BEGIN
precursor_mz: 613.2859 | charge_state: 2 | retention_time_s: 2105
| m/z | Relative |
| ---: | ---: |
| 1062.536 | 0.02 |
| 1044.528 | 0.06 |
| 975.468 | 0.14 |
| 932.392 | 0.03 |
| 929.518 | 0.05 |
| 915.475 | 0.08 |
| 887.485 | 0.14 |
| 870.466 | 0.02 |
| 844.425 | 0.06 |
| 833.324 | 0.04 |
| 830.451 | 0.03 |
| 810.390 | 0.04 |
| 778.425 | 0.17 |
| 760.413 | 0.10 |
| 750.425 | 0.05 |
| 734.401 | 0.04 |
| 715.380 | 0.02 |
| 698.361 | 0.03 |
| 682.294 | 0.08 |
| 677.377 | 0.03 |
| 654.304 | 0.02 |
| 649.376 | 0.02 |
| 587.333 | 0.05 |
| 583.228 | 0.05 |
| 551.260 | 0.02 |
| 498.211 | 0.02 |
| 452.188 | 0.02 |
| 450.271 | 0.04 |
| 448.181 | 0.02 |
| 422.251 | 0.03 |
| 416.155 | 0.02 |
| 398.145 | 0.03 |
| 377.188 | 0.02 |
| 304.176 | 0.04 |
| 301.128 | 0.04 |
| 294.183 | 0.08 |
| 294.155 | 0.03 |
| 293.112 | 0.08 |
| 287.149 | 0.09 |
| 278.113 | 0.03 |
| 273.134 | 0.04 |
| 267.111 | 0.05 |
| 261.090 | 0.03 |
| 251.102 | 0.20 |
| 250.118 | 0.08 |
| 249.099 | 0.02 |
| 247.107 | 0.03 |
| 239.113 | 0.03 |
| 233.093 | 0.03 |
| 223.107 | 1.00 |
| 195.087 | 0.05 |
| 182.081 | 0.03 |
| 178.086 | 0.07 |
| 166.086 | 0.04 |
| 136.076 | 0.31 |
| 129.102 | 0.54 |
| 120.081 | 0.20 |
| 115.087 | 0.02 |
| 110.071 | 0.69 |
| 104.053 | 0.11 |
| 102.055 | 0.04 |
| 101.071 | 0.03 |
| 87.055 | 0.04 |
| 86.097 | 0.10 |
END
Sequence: SYMEQHGVKF (prob. 0.99)
Modifications: none
Theoretical neutral mass: 1224.5597 Da
Intensity explained: 57%
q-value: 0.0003
Protein match: Thioredoxin reductase 3 (TXNRD3, Q86VQ6)
Protein positions: 382-391
Protein's organism: Homo sapiens
Neutral mass: 1224.557 Da
Marked peaks: Q immonium 101.071 | E immonium 102.055 | M immonium 104.053 | H immonium 110.071 | F immonium 120.081 | Y immonium 136.076 | y1 166.086 | HG internal 195.087 | a2 223.107 | b2-H2O 233.093 | b2 251.102 | ME internal 261.090 | HGV internal 294.155 | y2 294.183 | HGVK internal 422.251 | y4 450.271 | EQHG internal 452.188 | y5 587.333 | y6-NH3 698.361 | y6 715.380 | b7 833.324 | y7 844.425 | b8 932.392 | y8 975.468
Likely co-fragmented peptide: FRPLYTHEY [z=2] - y1 182.081 | b2 304.176 | y3 448.181 | b5 677.377 | b6 778.425 | b8 1044.528

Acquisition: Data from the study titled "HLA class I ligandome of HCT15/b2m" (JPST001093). This one is from Homo sapiens. No protease was added before measurement. The instrument used was Q Exactive.